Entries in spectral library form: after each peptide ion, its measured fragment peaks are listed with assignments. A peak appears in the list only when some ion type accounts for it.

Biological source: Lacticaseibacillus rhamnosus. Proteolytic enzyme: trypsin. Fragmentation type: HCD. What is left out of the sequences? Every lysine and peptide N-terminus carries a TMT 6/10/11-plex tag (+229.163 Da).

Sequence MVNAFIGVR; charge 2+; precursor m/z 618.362
120.081	52 <immonium F>
175.119	100 <y1+>
230.170	84 <tag ion>
314.182	43 <y3-NH3+>
333.213	35 <a1+>
361.211	61 <b1+>
460.281	29 <b2+>
645.360	68 <b4+>
776.437	38 <y7+>
792.428	63 <b5+>
875.508	42 <y8+>
962.528	44 <b7+>
1061.591	30 <b8+>
P(correct): 99%

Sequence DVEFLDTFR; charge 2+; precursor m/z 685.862
120.081	50 <immonium F>
158.093	23 <y1-NH3+>
175.119	85 <y1+>
230.170	40 <tag ion>
305.159	21 <y2-NH3+>
345.198	33 <b1+>
423.236	100 <y3+>
444.266	31 <b2+>
573.309	38 <b3+>
676.854	26 <precursor-H2O++>
720.378	54 <b4+>
833.461	26 <b5+>
948.488	91 <b6+>
1026.522	37 <y8+>
P(correct): 99%